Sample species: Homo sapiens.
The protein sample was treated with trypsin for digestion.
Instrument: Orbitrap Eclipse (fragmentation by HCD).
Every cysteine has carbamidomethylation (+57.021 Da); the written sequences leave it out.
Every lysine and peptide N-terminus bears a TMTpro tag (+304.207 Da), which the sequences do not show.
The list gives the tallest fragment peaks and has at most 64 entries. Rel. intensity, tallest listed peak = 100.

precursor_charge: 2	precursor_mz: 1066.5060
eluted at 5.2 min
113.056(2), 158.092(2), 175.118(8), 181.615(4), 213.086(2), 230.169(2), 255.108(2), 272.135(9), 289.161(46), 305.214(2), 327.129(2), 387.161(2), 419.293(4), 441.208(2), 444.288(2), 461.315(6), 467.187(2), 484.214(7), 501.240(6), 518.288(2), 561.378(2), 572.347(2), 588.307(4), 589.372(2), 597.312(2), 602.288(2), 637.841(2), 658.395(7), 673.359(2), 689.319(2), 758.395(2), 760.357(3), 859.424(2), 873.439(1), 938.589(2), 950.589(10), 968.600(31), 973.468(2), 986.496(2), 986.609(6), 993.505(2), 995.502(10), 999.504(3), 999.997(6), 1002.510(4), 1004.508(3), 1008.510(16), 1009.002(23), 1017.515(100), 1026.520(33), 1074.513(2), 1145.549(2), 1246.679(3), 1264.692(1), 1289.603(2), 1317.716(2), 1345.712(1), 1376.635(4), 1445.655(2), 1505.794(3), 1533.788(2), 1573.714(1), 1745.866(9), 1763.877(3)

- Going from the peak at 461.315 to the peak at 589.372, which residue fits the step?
  The match is glutamine (Q): gap 128.057, residue mass 128.059.

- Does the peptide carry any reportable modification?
  Yes: phosphorylation on S3.

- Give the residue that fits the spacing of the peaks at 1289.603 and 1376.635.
  The match is serine (S): gap 87.032, residue mass 87.032.

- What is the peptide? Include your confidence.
  RQS(ph)SGSATNVASTPDNR
Probability correct: 98%

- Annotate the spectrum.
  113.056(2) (none), 158.092(2) (y1-17), 175.118(8) (y1), 181.615(4) (none), 213.086(2) (internal PD), 230.169(2) (none), 255.108(2) (none), 272.135(9) (y2-17), 289.161(46) (y2), 305.214(2) (intact tag), 327.129(2) (internal PDN), 387.161(2) (y3-17), 419.293(4) (none), 441.208(2) (none), 444.288(2) (none), 461.315(6) (b1), 467.187(2) (none), 484.214(7) (y4-17), 501.240(6) (y4), 518.288(2) (none), 561.378(2) (a2), 572.347(2) (b2-17), 588.307(4) (b9-98^2+), 589.372(2) (b2), 597.312(2) (none), 602.288(2) (y5), 637.841(2) (b10-98^2+), 658.395(7) (b3-98), 673.359(2) (b11-98^2+), 689.319(2) (y6), 758.395(2) (none), 760.357(3) (y7), 859.424(2) (y8), 873.439(1) (b15-98^2+), 938.589(2) (none), 950.589(10) (none), 968.600(31) (none), 973.468(2) (y9), 986.496(2) (none), 986.609(6) (none), 993.505(2) (none), 995.502(10) (none), 999.504(3) (none), 999.997(6) (none), 1002.510(4) (none), 1004.508(3) (none), 1008.510(16) (none), 1009.002(23) (none), 1017.515(100) (precursor-98^2+), 1026.520(33) (none), 1074.513(2) (y10), 1145.549(2) (y11), 1246.679(3) (none), 1264.692(1) (none), 1289.603(2) (y13), 1317.716(2) (none), 1345.712(1) (b11-98), 1376.635(4) (y14), 1445.655(2) (y15-98), 1505.794(3) (none), 1533.788(2) (b13-98), 1573.714(1) (y16-98), 1745.866(9) (b15-98), 1763.877(3) (none)

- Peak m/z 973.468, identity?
  Identity of m/z 973.468: y9 - the last 9 residues (NVASTPDNR), charge 1+.

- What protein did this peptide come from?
  CLIP-associating protein 1 (CLASP1, Q7Z460), residues 644 to 660.